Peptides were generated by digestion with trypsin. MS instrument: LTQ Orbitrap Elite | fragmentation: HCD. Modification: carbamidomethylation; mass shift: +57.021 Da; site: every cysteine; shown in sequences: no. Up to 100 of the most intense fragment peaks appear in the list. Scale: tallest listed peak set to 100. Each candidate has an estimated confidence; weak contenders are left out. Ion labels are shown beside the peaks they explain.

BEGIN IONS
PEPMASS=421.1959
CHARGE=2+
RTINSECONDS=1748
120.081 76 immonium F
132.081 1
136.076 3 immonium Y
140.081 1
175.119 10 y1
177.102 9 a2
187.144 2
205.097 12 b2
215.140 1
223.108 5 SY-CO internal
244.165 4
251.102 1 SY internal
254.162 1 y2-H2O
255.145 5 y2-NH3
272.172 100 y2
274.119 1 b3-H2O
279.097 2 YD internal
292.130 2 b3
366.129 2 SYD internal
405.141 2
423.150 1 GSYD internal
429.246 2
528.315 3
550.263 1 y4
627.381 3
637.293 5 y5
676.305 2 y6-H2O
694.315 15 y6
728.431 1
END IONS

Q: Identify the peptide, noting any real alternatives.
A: FGSYDPR (98%)

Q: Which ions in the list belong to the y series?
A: y1, y2, y4, y5 and y6.